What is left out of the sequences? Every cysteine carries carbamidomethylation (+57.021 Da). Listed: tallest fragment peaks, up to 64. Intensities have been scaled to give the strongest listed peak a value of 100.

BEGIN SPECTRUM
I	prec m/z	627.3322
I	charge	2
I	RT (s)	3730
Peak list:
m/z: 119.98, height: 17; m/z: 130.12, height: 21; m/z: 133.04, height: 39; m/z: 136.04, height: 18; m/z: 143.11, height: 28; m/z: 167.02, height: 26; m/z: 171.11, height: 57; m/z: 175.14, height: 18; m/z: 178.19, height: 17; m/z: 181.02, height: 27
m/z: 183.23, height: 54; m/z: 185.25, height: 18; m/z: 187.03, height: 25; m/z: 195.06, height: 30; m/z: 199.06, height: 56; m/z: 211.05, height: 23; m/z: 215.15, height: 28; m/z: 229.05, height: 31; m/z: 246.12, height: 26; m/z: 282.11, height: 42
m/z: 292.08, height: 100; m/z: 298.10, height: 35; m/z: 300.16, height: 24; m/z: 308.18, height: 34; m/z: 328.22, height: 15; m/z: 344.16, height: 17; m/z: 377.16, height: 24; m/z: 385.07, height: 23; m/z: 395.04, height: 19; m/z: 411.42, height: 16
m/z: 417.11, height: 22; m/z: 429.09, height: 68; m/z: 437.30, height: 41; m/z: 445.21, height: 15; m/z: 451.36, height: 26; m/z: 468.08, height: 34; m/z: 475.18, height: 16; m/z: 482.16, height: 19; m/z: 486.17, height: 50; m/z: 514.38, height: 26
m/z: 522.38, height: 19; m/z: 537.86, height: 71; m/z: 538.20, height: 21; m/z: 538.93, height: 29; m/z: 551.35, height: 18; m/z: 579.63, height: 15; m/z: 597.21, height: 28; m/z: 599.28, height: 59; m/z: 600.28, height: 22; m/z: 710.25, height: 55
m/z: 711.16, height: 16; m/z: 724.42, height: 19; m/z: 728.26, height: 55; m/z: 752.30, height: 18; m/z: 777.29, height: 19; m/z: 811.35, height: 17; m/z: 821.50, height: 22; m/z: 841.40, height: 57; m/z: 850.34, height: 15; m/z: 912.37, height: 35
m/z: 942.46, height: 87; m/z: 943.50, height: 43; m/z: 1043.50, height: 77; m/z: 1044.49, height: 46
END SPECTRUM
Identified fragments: 183.23 is a2+, 211.05 is b2+, 292.08 is y2+, 300.16 is y5++, 429.09 is y3+, 468.08 is y4-H2O+, 486.17 is y4+, 522.38 is y9++, 599.28 is y5+, 600.28 is y5+ iso1, 728.26 is y6+, 841.40 is y7+, 942.46 is y8+, 943.50 is y8+ iso1, 1043.50 is y9+, 1044.49 is y9+ iso1
Assignment: LPTTLELGHCI, 99%
PTMs: only the fixed ones
Explained intensity: 39%
Bond coverage: 8 of 10
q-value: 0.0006
Neutral mass: 1252.650 Da
Stretches of unproven order: L1-P2, C10-I11

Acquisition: The enzyme used for digestion was trypsin. The method of fragmentation was HCD. Fragment m/z values are accurate only to about 0.5.